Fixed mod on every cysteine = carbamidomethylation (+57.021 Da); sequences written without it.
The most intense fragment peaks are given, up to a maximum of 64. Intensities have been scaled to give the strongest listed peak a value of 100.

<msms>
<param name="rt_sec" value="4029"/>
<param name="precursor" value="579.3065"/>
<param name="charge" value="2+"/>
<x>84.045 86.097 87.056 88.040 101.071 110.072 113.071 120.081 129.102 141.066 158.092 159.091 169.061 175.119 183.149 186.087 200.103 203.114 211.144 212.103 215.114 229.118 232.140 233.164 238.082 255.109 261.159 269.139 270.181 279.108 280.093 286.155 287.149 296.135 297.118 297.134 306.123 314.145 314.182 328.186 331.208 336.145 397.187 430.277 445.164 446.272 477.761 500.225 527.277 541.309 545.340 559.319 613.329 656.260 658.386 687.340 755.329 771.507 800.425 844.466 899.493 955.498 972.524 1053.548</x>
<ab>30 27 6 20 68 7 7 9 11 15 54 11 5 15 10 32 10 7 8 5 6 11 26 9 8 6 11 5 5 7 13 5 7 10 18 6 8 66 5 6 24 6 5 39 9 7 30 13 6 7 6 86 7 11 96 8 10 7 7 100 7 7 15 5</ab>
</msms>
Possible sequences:
#1 NAQWVEVVGR 0.99
Modifications: none
Chemical formula: C51H80N16O15
Precursor mass error: -0.4 ppm
Matched intensity: 72%
Organism: Dicentrarchus labrax
Labelled peaks: 84.045 = immonium E-H2O, 87.056 = a1, 101.071 = immonium Q, 158.092 = a2, 159.091 = immonium W, 169.061 = b2-NH3, 175.119 = y1, 186.087 = b2, 200.103 = internal AQ, 215.114 = y2-NH3, 229.118 = internal VE, 232.140 = y2, 286.155 = internal WV, 296.135 = b3-H2O, 297.118 = b3-NH3, 314.145 = b3, 314.182 = y3-NH3, 328.186 = internal VEV, 331.208 = y3, 430.277 = y4, 477.761 = y8-H2O++, 500.225 = b4, 541.309 = y5-H2O, 559.319 = y5, 658.386 = y6, 844.466 = y7, 955.498 = y8-NH3, 972.524 = y8

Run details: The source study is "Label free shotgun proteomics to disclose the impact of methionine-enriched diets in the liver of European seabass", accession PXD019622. In terms of species, the sample is from Dicentrarchus labrax. The sample: material: liver; time: 85 days of feeding. Proteolysis: trypsin. Mass spectrometer used: Q Exactive.